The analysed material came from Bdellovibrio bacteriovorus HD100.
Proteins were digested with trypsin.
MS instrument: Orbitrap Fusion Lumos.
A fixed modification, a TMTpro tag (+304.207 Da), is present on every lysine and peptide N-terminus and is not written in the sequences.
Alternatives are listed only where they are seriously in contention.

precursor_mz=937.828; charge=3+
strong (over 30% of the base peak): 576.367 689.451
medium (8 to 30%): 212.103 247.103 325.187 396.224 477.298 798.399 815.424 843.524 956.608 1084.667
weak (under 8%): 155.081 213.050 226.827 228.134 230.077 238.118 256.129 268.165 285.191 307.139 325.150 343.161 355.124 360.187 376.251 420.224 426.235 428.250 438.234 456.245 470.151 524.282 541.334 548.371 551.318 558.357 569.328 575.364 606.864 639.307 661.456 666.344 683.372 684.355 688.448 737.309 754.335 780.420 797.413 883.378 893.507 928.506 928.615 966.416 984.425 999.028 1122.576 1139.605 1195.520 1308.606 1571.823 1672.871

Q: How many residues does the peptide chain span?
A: Its length is 24 residues.

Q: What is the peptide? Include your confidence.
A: ATVLPGLQQDDETPNLPGTSLLNN, probability 99%

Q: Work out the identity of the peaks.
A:
y2	247.103
y3	360.187
y8	815.424
y9	928.506
y11	1139.605
b1	376.251
b2	477.298
b3	576.367
b4	689.451
b6	843.524
b7	956.608
b8	1084.667
b12	1571.823
b13	1672.871
y2-NH3	230.077
y3-NH3	343.161
y4-NH3	456.245
y8-H2O	797.413
y8-NH3	798.399
y11-NH3	1122.576
b3-H2O	558.357
a3	548.371
a4	661.456
a7	928.615
int. PG	155.081
int. PN	212.103
int. NL	228.134
int. PGT-H2O	238.118
int. PGT	256.129
int. LPG	268.165
int. PNL	325.187
int. PGLQ	396.224
int. TPNL	426.235
int. SLLN	428.250
int. PGLQQ	524.282
int. PGTSLL	569.328
int. PGLQQD	639.307

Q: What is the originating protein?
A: Putative regulator for granula-associated protein (Bd0223, Q6MR75), residues 158 to 181.